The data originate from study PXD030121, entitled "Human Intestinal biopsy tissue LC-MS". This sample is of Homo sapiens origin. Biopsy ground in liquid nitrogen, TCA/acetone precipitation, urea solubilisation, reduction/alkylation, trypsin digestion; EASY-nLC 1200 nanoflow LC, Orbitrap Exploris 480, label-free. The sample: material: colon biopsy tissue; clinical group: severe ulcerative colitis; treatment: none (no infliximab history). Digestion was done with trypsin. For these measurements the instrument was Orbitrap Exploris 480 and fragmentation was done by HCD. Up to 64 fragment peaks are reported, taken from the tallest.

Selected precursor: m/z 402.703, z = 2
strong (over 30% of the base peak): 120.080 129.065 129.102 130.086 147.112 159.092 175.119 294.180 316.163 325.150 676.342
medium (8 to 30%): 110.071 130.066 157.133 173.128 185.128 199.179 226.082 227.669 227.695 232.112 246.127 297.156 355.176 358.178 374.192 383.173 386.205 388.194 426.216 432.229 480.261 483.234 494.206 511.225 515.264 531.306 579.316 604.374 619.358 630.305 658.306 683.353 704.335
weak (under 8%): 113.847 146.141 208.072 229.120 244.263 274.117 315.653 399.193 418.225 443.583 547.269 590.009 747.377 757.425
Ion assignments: [(147.112, "y1"), (294.180, "y2"), (480.261, "y3"), (676.342, "y5"), (747.377, "y6"), (374.192, "y6^2"), (129.065, "b2"), (226.082, "b3"), (325.150, "b4"), (511.225, "b5"), (658.306, "b6"), (129.102, "y1-18"), (130.086, "y1-17"), (208.072, "b3-18"), (297.156, "a4"), (483.234, "a5"), (630.305, "a6"), (383.173, "D(-18.01)VW internal"), (120.080, "imm. F"), (159.092, "imm. W")]
Ranked matches:
1. GAD(-18.01)VWFK (0.90)
Modified residues: dehydration on D3
Calculated mass: 803.3966 Da
Matched intensity: 59%
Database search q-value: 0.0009
From protein: Protein S100-A8 (S100A8, P05109)
Protein positions: 50-56
Species: Homo sapiens
Stretches of unproven order: none